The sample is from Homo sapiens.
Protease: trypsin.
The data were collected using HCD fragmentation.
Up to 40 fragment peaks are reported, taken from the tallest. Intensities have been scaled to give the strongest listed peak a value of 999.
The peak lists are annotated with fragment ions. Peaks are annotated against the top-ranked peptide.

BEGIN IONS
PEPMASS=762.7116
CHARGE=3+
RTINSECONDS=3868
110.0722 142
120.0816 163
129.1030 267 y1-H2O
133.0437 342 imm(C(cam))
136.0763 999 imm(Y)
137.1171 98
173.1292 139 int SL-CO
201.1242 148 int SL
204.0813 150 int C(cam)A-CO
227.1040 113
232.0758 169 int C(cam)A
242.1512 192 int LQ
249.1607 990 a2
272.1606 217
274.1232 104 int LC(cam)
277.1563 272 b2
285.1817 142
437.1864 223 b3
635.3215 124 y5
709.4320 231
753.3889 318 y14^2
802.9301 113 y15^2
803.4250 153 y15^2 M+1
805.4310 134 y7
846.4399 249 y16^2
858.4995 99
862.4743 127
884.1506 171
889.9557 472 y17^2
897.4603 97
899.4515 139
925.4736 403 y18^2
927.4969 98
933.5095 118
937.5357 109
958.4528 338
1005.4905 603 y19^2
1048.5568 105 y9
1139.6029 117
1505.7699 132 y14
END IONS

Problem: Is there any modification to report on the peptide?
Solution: Yes, it is modified: carbamidomethylation on C3 and carbamidomethylation on C17.

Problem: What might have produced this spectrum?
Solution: YLC(cam)ASSVGGETLDKAVC(cam)SLQK
Posterior probability: 99%
Other candidates: none close

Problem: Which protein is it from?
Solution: Protein TASOR 2 (TASOR2, Q5VWN6), residues 1123 to 1143.

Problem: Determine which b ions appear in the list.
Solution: b2 and b3.